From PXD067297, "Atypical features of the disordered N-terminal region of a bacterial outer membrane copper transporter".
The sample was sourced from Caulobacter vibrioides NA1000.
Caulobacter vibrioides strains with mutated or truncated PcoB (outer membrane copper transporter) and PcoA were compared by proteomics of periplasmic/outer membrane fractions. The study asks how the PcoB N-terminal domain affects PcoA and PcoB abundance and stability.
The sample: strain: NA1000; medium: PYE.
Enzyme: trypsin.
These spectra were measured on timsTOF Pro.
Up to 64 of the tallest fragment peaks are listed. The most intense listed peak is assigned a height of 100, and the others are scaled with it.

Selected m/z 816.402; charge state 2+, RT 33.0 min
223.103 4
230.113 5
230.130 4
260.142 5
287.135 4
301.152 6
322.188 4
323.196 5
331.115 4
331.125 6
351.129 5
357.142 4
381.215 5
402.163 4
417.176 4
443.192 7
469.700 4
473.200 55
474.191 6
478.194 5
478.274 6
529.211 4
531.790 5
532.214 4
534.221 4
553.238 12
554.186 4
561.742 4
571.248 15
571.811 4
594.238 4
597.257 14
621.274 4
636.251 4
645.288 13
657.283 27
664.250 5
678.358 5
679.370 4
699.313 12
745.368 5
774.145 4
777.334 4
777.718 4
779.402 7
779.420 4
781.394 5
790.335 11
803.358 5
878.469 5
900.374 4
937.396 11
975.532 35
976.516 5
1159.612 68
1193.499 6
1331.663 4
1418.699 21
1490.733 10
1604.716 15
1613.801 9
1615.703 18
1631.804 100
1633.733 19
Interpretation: AAASGDPSPVTAEGVFR
P(correct): 99%
Molecular formula: C70H110N20O25
Explained intensity: 56%
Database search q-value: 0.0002
Source protein: Glutamate dehydrogenase/leucine dehydrogenase (CCNA_02164, A0A0H3CBC2)
Position in protein: 140-156
Protein's organism: Caulobacter vibrioides
Observed mass: 1630.789 Da
Order not fixed by the main ion series: G5-D6, A12-E13, G14-V15, F16-R17
Matched peaks:
* 322.188 = y2 +FR
* 478.274 = y4 +GV
* 678.358 = y6 +AE
* 779.402 = y7 +T
* 878.469 = y8 +V
* 975.532 = y9 +P
* 531.790 = y10++ +S
* 1159.612 = y11 +P
* 1331.663 = y13 +GD
* 1418.699 = y14 +S
* 745.368 = y15++ +A
* 301.152 = b4
* 473.200 = b6 +GD
* 657.283 = b8 +PS
* 1631.804 = precursor
* 230.113 = int(AAS)
* 287.135 = int(AASG)
* 331.125 = int(ASGD)
* 357.142 = int(SGDP)
* 381.215 = int(PSPV)